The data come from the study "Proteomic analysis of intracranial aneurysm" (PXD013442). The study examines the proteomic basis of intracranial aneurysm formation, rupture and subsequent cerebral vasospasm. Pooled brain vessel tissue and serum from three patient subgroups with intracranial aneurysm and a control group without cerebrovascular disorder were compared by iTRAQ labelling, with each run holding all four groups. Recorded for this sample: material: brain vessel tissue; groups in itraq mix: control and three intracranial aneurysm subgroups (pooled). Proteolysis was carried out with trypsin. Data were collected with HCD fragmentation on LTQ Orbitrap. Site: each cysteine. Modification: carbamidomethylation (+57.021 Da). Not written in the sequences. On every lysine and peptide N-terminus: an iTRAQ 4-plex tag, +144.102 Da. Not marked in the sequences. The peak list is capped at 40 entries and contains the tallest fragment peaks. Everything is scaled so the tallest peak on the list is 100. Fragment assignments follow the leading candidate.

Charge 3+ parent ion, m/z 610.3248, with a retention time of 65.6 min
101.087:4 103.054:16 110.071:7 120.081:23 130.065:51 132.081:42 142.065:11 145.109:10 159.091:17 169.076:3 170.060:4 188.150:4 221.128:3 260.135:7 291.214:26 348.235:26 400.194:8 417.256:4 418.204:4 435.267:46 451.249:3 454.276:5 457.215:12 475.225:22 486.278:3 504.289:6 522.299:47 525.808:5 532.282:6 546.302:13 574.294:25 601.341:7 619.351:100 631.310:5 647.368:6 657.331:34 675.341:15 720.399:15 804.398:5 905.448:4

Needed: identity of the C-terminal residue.
K = lysine.

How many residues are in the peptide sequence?
Residue count: 15.

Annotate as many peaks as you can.
y1 +K 291.214
y2 +G 348.235
y3 +S 435.267
y4 +S 522.299
y5 +P 619.351
y6 +T 720.399
b1 +D 260.135
b3 +AS 418.204
b4 +G 475.225
b5 +V 574.294
b6 +T 675.341
y3-H2O 417.256
y4-H2O 504.289
y5-H2O 601.341
b3-H2O 400.194
b4-H2O 457.215
b6-H2O 657.331
b7-H2O 804.398
b8-H2O 905.448
a5 546.302
imm(F) 120.081
imm(W) 159.091
tag ion 145.109

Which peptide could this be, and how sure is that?
DASGVTFTWTPSSGK
Estimated confidence: good

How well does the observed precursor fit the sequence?
m/z calculated: 610.3155. Resulting error: +15.2 ppm.

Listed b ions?
b1, b3, b4, b5 and b6.

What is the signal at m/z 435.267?
The m/z 435.267 peak is y3, meaning the last 3 residues (SGK), charge 1+.

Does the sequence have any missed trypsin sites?
No, none.